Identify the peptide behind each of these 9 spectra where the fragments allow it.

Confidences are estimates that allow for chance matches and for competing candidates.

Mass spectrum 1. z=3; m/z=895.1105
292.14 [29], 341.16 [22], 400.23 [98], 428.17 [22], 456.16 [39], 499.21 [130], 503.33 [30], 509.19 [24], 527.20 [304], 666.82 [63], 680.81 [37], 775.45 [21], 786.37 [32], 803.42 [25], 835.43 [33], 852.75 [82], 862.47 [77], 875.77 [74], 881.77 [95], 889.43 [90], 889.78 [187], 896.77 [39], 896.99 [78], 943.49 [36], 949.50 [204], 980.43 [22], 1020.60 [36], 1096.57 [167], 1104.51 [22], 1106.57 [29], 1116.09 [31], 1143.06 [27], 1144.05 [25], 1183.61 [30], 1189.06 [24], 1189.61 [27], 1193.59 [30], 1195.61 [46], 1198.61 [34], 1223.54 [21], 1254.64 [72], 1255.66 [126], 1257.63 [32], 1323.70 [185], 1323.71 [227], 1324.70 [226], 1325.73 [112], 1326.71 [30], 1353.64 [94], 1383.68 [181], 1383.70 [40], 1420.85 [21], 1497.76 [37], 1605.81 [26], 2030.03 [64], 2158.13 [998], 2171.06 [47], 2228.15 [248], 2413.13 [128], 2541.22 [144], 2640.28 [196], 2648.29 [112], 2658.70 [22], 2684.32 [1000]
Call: C[Carbamidomethyl]GTHAPGWIVGSHPSLC[Carbamidomethyl]YSLVTRK
Conf.: 60%
Lower-ranked matches: anything else 40%
Measured neutral mass: 2682.310 Da
Annotated peaks:
527.20,b5
2228.15,y20
1324.70,y11 iso1
889.78,precursor-NH3 3+ iso1
1323.70,y11
499.21,a5
889.43,precursor-NH3 3+
456.16,b4
680.81,b13 2+
503.33,y4
509.19,b5-H2O
428.17,a4
980.43,b9

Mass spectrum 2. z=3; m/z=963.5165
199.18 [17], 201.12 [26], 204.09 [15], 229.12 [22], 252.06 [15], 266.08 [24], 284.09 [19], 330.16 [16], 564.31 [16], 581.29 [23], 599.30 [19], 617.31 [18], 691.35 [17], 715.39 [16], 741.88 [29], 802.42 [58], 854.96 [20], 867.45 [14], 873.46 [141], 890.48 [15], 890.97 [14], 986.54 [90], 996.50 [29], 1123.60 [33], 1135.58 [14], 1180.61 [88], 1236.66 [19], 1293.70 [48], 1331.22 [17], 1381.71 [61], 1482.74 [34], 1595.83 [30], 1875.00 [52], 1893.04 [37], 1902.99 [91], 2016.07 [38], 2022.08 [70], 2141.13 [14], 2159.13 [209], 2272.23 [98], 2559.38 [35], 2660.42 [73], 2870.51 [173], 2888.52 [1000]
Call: DLTSSLLHEIALLTGGSGHLASLLC[Carbamidomethyl]GPR
Conf.: 99%
Precursor mass error: +1.8 ppm; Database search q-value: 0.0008; Protein: Small ribosomal subunit protein mS29 (NEMVEDRAFT_v1g243825, A7S9T5); Measured neutral mass: 2887.528 Da
Annotated peaks:
2888.52,precursor
2159.13,y21
873.46,y8
2272.23,y22
1902.99,b19
986.54,y9
1180.61,b11
2660.42,y26
2022.08,y20
1381.71,y14
802.42,y7
1875.00,y19-H2O
1293.70,b12
2016.07,b20
1893.04,y19
2559.38,y25
1482.74,y15
1123.60,y10
1595.83,y16
996.50,b9
741.88,y15 2+
201.12,a2
229.12,b2
854.96,b17 2+
599.30,b6-H2O
1236.66,y24 2+
617.31,b6
691.35,y14 2+
330.16,b3
715.39,y6
890.48,y18 2+
867.45,b8
2141.13,y21-H2O

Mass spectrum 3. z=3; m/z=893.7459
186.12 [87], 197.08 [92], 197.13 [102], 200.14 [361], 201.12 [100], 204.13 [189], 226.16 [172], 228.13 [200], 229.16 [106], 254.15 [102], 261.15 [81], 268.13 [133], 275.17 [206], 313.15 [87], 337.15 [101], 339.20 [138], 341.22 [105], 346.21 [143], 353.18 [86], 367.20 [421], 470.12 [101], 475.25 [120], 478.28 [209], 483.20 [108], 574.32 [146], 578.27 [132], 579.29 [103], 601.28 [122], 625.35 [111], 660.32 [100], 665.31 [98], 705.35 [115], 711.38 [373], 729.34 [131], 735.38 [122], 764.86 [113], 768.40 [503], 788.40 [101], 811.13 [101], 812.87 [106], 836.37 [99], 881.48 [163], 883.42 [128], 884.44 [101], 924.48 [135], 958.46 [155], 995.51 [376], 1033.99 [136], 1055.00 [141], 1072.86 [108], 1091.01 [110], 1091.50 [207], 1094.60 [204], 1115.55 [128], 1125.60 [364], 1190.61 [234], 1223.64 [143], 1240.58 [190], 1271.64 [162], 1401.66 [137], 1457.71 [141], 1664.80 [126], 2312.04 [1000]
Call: unknown
Measured neutral mass: 2678.216 Da

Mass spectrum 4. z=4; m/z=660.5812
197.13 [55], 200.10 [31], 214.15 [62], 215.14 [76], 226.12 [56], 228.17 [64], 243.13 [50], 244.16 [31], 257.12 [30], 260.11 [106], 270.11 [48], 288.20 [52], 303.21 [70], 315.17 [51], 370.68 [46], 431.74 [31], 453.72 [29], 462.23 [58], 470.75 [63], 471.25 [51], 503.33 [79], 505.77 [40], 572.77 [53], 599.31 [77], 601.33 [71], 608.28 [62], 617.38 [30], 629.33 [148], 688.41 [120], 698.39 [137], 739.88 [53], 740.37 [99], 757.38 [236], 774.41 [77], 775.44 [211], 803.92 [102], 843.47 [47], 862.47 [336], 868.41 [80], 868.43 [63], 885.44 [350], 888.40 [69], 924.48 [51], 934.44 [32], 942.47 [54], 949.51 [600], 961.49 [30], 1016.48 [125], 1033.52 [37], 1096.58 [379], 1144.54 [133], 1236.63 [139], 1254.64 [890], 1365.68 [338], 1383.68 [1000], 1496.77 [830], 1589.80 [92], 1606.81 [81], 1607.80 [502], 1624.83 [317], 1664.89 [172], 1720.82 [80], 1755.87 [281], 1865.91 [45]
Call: unassigned
Measured neutral mass: 2638.296 Da

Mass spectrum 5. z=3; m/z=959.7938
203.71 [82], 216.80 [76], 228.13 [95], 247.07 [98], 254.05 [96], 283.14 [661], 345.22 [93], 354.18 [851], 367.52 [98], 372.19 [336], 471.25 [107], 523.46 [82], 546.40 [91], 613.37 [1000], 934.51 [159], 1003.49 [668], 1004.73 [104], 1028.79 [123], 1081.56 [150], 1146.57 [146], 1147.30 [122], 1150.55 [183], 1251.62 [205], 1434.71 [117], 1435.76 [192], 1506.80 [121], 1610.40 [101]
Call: no confident match
Measured neutral mass: 2876.360 Da

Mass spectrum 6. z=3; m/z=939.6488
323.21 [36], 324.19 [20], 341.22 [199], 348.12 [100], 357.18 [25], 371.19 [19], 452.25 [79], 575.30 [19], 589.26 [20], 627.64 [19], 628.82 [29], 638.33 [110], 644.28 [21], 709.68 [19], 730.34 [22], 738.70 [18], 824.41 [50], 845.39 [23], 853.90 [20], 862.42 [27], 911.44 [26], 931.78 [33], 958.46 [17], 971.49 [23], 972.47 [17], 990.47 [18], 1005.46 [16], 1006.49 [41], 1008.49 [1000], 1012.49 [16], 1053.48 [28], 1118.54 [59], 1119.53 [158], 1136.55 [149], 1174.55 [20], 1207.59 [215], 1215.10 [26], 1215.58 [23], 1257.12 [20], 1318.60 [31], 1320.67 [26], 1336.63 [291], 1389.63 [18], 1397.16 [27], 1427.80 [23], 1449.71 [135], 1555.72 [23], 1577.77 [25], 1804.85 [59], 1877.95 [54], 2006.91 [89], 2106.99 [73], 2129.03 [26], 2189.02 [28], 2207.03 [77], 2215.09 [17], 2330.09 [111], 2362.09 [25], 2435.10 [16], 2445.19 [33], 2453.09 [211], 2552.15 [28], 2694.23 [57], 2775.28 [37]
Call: unidentified
Measured neutral mass: 2815.925 Da

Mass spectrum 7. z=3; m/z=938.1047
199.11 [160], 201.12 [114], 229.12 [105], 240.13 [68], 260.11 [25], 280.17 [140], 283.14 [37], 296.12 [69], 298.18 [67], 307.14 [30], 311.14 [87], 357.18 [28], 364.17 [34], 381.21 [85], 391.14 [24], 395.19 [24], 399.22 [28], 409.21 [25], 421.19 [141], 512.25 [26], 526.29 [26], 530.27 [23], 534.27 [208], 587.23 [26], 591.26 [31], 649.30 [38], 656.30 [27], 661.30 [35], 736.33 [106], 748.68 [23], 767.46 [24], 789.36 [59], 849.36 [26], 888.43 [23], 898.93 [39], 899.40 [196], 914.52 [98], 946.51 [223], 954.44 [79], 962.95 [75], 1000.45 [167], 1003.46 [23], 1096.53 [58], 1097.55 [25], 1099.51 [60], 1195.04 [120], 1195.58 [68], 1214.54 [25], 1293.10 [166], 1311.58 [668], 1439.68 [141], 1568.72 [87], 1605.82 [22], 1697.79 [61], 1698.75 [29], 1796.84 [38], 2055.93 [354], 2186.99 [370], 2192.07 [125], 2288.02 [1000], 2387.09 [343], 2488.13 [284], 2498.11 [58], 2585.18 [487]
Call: no confident match
Measured neutral mass: 2811.292 Da

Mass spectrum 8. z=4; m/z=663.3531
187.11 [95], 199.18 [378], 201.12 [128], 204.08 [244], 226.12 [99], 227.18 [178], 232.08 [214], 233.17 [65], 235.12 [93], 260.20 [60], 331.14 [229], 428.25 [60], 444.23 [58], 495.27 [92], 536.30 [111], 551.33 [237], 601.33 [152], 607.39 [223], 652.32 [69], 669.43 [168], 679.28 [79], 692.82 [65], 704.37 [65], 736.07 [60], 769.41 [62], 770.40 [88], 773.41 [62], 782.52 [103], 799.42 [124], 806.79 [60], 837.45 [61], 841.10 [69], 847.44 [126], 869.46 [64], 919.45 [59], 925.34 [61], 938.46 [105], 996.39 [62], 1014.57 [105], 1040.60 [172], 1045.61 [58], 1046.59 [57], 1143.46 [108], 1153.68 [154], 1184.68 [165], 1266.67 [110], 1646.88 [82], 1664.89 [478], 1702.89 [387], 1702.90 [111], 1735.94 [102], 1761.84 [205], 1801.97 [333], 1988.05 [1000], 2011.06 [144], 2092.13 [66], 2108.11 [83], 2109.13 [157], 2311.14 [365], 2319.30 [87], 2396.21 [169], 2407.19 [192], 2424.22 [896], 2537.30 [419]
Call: no confident match
Measured neutral mass: 2649.383 Da

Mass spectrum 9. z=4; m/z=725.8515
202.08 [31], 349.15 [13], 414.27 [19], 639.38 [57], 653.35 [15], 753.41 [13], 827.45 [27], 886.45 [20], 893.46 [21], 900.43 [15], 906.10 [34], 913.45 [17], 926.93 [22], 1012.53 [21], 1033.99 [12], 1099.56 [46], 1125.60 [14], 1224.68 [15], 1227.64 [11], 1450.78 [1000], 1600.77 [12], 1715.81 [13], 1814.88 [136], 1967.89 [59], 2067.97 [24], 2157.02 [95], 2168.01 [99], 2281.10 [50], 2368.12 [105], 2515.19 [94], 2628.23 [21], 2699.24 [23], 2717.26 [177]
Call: not identified
Measured neutral mass: 2899.377 Da

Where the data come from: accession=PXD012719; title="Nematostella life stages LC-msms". Taxonomy: Nematostella vectensis. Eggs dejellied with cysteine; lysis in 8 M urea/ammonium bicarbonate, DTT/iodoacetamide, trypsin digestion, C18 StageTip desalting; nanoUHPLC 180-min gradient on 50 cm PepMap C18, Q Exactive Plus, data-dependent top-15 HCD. Digestion: trypsin. Fragments with a clear isotope pattern were recalculated as singly charged ions.